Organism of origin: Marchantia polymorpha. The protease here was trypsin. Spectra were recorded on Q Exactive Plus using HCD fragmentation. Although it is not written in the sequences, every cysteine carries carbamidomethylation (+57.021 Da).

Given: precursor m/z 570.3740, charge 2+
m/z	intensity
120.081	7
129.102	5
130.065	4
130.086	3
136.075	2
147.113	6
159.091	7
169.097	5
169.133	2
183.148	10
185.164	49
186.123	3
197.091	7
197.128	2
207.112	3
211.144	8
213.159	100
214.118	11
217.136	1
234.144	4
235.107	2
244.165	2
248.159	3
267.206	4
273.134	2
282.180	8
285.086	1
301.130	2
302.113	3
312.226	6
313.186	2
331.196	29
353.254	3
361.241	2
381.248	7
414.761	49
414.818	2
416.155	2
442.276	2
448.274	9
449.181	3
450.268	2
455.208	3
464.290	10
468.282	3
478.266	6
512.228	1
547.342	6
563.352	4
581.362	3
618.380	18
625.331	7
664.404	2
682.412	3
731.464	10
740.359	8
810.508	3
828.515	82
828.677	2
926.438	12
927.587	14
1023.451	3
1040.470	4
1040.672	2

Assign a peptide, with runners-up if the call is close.
VLVPLAVSLTK 99%

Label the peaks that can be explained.
b2 213.159
y8 828.515
a2 185.164
y8++ 414.761
y6 618.380
y9 927.587
y9++ 464.290
int(PL-CO) 183.148
y7 731.464
y4 448.274
int(PLA) 282.180
int(PL) 211.144
int(VPLA) 381.248
y1 147.113
b3 312.226
y5 547.342
y1-H2O 129.102
y8-H2O 810.508
int(PLAVS) 468.282
y1-NH3 130.086
int(PLAVSL) 581.362
y2 248.159
int(VP) 197.128
int(VP-CO) 169.133
y10 1040.672
y3 361.241